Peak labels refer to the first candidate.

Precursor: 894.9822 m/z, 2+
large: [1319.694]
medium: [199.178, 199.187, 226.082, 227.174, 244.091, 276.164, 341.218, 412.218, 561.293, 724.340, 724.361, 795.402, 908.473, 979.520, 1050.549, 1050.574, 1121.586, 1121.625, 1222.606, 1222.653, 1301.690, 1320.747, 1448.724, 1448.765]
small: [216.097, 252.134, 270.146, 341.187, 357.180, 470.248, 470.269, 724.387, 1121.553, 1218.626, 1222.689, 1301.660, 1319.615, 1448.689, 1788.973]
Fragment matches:
y2 +RT	276.164
y5 +GLD	561.293
y6 +Y	724.361
y7 +A	795.402
y8 +I	908.473
y9 +A	979.520
y10 +A	1050.549
y11 +A	1121.586
y12 +T	1222.653
y13 +P	1319.694
y14 +E	1448.724
b2 +II	227.174
b3 +N	341.218
b4 +E	470.269
y13-18	1301.690
a2	199.178
internal NE-28	216.097
internal NE-18	226.082
internal NE	244.091
internal PTA-18	252.134
internal PTA	270.146
internal PTAAA	412.218
Possible identities:
1. IINEPTAAAIAYGLDRT	very high, 99%
PTMs: none | Formula: C79H129N21O26 | Calculated mass: 1787.9418 Da | Precursor mass error: +4.5 ppm | Backbone bonds with an ion: 12 of 16 | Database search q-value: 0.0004 | Order taken from the database: G13-D15, R16-T17

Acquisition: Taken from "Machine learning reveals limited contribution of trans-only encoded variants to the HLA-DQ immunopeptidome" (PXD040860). Taxon: Homo sapiens. Sample conditions: run type: fraction series; strain: IHW09090; material: HLA-homozygous B lymphoblastoid cells; medium: RPMI with 15% fetal bovine serum and sodium pyruvate; extract: HLA-DQ-bound peptides (SPVL3 antibody affinity eluate); fraction: RP-HPLC fraction 23. Peptides analyzed as is, no protease digest. The instrument was TripleTOF 5600.